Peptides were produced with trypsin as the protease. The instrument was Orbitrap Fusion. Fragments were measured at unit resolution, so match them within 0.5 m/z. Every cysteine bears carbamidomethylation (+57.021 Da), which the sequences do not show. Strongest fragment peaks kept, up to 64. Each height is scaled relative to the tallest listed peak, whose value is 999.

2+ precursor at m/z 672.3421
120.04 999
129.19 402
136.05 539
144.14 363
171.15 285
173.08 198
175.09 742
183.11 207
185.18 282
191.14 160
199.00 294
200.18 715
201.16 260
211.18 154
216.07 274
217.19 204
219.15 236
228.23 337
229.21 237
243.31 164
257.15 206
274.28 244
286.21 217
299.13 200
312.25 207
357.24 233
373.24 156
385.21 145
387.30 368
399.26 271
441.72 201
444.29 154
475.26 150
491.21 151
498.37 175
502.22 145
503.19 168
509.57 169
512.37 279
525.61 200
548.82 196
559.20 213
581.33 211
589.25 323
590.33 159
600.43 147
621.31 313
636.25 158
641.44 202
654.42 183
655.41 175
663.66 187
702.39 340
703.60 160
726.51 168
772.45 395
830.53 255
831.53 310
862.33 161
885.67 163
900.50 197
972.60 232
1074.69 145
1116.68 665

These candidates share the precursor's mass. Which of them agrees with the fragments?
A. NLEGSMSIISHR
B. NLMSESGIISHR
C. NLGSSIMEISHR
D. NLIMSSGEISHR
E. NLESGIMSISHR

Answer: C
The matched b and y ions number 8 for A, 8 for B, 12 for C, 10 for D and 10 for E.

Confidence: very high
Ions assigned: 175.09 is y1; 200.18 is a2; 211.18 is b2-NH3; 228.23 is b2; 257.15 is a3; 312.25 is y2; 399.26 is y3; 512.37 is y4; 641.44 is y5; 663.66 is p-H2O^2+; 772.45 is y6; 885.67 is y7; 972.60 is y8; 1116.68 is y10